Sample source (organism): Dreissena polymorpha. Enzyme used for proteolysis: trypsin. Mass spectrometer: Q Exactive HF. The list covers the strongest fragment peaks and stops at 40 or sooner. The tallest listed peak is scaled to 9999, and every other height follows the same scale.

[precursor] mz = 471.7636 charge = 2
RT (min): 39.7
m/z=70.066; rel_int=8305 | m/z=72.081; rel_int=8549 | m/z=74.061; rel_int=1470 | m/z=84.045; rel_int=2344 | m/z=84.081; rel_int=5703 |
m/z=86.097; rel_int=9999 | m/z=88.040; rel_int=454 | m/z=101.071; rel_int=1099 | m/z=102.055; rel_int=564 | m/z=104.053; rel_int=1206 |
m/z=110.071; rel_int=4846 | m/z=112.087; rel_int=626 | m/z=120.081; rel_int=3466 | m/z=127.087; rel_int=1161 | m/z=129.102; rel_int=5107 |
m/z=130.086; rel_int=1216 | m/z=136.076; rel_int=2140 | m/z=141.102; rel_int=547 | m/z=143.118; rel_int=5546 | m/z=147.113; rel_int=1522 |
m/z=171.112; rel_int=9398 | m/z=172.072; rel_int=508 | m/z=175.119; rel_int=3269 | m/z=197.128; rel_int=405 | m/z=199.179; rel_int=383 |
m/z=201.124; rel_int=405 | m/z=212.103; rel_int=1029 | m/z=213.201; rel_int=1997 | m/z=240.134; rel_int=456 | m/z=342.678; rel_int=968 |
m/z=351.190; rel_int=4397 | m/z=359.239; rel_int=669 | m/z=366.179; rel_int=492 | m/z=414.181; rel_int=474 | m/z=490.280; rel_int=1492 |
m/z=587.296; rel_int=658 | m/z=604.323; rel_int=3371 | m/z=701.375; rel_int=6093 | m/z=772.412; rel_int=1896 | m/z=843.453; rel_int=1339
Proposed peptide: VAAPNMALR
Posterior probability: 0.99
Mods: none
Chemical formula: C40H71N13O11S
Error: +1.0 ppm
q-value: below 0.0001
Protein: Acyl-CoA dehydrogenase (DPMN_187919, A0A9D4DPW6)
Species: Dreissena polymorpha
Neutral mass: 941.513 Da
Order not shown by the fragments: A7-L8
Interpreted peaks: y1 = 175.12, y3 = 359.24, y4 = 490.28, y5 = 604.32, y6 = 701.38, y6(2+) = 351.19, y7 = 772.41, y8 = 843.45, b2 = 171.11, y5-17 = 587.30, y6-17(2+) = 342.68, a2 = 143.12, internal PN = 212.10, internal AAP = 240.13, internal APNM = 414.18, immonium P = 70.07, immonium V = 72.08, immonium L/I = 86.10, immonium M = 104.05, immonium R-17 = 112.09